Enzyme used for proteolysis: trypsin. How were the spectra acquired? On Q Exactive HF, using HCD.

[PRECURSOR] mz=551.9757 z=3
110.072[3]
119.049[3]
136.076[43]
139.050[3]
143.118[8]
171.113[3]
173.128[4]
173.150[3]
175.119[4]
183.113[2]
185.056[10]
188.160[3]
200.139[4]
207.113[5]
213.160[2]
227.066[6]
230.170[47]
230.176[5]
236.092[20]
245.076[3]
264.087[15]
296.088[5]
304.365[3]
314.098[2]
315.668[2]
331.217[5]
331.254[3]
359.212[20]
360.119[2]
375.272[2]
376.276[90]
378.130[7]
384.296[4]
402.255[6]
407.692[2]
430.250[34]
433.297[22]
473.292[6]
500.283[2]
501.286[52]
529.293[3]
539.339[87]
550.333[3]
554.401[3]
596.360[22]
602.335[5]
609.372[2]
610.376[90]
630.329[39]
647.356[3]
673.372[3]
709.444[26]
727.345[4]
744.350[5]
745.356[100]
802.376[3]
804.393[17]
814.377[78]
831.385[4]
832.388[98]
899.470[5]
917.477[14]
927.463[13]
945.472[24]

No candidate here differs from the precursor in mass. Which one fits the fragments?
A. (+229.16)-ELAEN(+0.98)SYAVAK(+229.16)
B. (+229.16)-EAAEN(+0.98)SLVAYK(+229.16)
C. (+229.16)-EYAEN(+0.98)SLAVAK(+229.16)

B; (+229.16)-EAAEN(+0.98)SLVAYK(+229.16). Tally of matched b and y ions: 2 for A, 11 for B and 2 for C.

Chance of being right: 0.99
Annotated peaks: y1 = 376.28, y2 = 539.34, y3 = 610.38, y4 = 709.44, b1 = 359.21, b2 = 430.25, b3 = 501.29, b4 = 630.33, b5 = 745.36, b6 = 832.39, b7 = 945.47, b5-H2O = 727.35, b6-H2O = 814.38, b7-H2O = 927.46, a1 = 331.22, a2 = 402.26, a3 = 473.29, a4 = 602.34, a6 = 804.39, a7 = 917.48, internal VA-CO = 143.12, internal VA = 171.11, internal LV = 213.16, internal EN(+0.98)-H2O = 227.07, internal EN(+0.98) = 245.08, imm Y = 136.08, cleaved tag = 230.17